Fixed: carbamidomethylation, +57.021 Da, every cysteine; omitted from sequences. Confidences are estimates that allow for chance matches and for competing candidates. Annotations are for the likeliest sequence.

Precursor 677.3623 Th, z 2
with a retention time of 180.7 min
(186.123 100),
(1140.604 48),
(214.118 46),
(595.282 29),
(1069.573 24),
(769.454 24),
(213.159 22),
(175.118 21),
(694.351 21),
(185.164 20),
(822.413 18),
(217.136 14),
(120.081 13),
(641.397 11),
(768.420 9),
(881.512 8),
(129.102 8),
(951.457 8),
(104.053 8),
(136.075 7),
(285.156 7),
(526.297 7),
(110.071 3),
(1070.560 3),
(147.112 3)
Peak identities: y1 147.112 | y4 526.297 | y6 768.420 | y7 881.512 | y9 1069.573 | y10 1140.604 | b2 214.118 | b3 285.156 | y1-H2O 129.102 | a2 186.123 | imm. M 104.053 | imm. H 110.071
Best hit: NVAGMIIEHLEK (confident, 99%)
Mods: none; Molecular formula: C59H100N16O18S; Theoretical neutral mass: 1352.7122 Da; Precursor mass error: -1.6 ppm; Cleavages seen: 6 of 11; Source protein: Probable alpha-L-glutamate ligase (rimK, Q88R85); Residues: 277-288

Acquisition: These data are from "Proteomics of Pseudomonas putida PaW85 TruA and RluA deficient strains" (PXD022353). The origin of the sample is Pseudomonas putida KT2440. The sample: strain: PaW85 (KT2440 isogenic); material: whole cells; genotype: truA deletion; medium: M9 glucose + casamino acids; time: mid-log phase. The digestion used trypsin. Spectrometer: LTQ Orbitrap XL.